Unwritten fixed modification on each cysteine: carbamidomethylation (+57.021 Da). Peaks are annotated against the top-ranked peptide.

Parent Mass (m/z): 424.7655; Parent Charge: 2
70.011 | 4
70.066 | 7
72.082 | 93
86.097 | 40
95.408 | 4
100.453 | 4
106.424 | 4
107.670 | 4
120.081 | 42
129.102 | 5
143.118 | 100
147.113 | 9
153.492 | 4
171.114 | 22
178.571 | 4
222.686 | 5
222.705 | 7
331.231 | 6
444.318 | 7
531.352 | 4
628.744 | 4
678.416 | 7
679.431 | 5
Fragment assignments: imm. V at 72.08; imm. L/I at 86.10; imm. F at 120.08; y1-H2O at 129.10; a2 at 143.12; y1 at 147.11; b2 at 171.11; y3 at 331.23; y4 at 444.32; y5 at 531.35; y6 at 678.42
Match: AVFSLALK
Confidence: 0.99
PTMs: none; Chemical formula: C41H69N9O10; Backbone bonds with an ion: 5 of 7; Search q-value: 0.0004; Source protein: AAA+ ATPase domain-containing protein (SMACR_01825, A0A8S9A5U2); Location: 203-210; Protein's organism: Sordaria macrospora; Stretches of unproven order: A1-V2, A6-L7

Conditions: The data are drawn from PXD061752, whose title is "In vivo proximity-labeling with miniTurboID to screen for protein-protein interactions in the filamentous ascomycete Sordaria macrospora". The sample is from Sordaria macrospora. Experimental condition: material: mycelium, biotin affinity-enriched proteins; medium: Biomalt maize medium. Cleavage enzyme: trypsin. Instrument = Q Exactive HF. Processing: isotope clusters collapsed and converted to charge 1; other peaks left as measured.